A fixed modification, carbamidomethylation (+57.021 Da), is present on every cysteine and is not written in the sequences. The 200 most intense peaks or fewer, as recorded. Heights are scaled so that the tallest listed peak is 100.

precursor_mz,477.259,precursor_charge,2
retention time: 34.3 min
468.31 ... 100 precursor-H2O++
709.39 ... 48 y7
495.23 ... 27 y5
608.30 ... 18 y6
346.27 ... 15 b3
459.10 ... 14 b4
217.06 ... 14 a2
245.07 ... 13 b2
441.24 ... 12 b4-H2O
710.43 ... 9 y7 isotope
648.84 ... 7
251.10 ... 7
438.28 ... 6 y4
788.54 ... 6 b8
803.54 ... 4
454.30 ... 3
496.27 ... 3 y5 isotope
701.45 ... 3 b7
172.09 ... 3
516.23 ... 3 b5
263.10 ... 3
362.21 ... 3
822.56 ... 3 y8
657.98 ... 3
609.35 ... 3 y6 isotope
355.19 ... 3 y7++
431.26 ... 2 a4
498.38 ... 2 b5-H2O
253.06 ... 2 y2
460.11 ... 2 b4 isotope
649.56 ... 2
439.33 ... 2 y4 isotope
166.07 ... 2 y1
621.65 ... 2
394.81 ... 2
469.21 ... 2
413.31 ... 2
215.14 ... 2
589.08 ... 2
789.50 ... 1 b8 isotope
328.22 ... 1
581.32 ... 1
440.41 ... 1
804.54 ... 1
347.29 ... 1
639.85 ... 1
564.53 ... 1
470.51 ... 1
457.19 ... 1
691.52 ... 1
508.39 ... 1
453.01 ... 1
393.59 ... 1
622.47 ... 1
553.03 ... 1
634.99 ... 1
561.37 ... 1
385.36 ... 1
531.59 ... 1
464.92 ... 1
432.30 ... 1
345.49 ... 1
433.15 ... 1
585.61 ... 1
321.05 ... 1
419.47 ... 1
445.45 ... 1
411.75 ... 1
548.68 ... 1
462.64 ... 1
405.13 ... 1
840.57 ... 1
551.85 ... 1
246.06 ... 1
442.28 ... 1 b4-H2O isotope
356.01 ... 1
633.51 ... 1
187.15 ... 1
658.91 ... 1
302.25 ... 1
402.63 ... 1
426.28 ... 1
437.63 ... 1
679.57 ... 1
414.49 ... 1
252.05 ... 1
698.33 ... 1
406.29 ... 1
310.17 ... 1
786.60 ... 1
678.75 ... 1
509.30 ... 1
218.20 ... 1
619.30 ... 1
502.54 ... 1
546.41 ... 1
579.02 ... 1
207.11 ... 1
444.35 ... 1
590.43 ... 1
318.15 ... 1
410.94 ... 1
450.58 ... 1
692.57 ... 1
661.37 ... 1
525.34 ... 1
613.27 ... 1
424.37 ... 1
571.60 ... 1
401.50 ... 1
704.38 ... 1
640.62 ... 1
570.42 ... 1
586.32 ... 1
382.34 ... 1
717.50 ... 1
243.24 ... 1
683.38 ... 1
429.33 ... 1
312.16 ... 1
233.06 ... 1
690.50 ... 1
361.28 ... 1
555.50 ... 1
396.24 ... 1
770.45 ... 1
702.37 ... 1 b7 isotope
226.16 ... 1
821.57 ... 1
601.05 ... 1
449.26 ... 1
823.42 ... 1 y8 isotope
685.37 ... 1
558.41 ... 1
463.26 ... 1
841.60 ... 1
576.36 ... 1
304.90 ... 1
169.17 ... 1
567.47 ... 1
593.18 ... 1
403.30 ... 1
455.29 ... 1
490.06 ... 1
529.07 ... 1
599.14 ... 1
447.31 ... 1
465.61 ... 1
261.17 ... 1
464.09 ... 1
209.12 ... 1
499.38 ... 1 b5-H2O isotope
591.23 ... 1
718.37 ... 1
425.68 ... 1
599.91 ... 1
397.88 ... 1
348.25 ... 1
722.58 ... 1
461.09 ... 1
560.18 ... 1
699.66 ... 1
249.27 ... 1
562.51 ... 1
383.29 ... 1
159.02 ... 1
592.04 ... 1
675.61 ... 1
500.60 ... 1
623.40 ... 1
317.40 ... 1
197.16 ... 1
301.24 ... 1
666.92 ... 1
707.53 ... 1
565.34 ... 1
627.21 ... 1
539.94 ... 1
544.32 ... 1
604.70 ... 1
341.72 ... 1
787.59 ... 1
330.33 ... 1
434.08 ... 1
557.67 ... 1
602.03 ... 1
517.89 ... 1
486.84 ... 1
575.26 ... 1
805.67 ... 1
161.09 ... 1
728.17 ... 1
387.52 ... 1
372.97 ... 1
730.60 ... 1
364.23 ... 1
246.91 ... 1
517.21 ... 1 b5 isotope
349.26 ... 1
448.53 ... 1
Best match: MLTIGGKSF
Estimated confidence: very high, 99%
Mods: none; Calculated mass: 952.5052 Da; Share of listed intensity explained: 69%; From protein: Thiazole synthase (thiG, O31618); Species: Bacillus subtilis; Neutral mass: 952.503 Da; Order not shown by the fragments: G6-K7

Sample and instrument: The sample analysed here came from Bacillus subtilis subsp. subtilis str. 168. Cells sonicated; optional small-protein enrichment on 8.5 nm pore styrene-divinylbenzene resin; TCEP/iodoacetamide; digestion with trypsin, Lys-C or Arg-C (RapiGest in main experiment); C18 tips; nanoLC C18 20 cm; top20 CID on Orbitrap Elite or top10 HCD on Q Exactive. The sample: strain: 168 trp+; material: cells (intracellular proteins); extract: Arg-C digest; method: LTQ Orbitrap Elite, CID. Proteolysis was carried out with trypsin. The fragmentation method was CID. Fragment masses are of low resolution, good to about 0.5 m/z.